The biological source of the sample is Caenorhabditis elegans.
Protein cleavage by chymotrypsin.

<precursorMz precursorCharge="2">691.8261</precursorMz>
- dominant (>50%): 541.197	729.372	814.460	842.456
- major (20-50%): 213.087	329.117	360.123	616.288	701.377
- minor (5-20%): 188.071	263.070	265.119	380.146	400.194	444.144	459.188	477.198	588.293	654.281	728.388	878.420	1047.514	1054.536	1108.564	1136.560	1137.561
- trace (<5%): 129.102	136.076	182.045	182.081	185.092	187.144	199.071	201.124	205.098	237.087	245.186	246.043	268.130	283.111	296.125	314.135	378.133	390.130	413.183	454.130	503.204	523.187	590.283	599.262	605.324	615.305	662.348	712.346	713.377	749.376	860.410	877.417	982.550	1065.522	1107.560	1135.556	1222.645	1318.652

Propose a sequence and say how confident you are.
ARGDCLIIPDM(+15.99)Y (confidence 0.99)

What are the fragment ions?
y1 182.081
y2 329.117
y3 444.144
y4 541.197
y5 654.281
b4 400.194
b5 503.204
b6 616.288
b7 729.372
b8 842.456
b10 1054.536
y2-CH4SO 265.119
y3-CH4SO 380.146
y4-CH4SO 477.198
y4-H2O 523.187
y5-CH4SO 590.283
b6-NH3 599.262
b7-NH3 712.346
a6 588.293
a7 701.377
a8 814.460
internal-PD-CO 185.092
internal-PD 213.087
internal-DM(+15.99) 263.070
internal-PDM(+15.99) 360.123
Imm-Y 136.076